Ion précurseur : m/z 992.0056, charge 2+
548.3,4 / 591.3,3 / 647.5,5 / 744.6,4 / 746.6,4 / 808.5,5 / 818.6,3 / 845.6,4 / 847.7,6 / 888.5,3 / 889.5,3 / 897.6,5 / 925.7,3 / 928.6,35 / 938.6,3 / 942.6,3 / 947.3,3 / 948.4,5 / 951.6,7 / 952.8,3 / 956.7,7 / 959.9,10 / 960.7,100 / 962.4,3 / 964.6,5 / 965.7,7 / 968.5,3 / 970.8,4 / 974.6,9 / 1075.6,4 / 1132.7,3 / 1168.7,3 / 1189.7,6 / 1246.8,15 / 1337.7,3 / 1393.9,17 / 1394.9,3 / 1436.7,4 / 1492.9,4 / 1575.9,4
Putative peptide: [TMT6plex]-LAEQFAAGEVLTDM[Oxidation]SR (0.45) / something else (0.55)
Precursor neutral mass: 1981.997 Da
What each peak is:
818.6 → b5
889.5 → b6
942.6 → b7-H2O
948.4 → y8-H2O
960.7 → b7

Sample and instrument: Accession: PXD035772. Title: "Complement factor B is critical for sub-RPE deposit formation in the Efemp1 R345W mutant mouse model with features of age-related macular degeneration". The sample derives from Mus musculus. The proteins were cleaved with trypsin. Tandem mass spectra were obtained on Orbitrap Fusion Lumos by means of CID fragmentation. The fragment scans are low resolution (about ±0.5 m/z).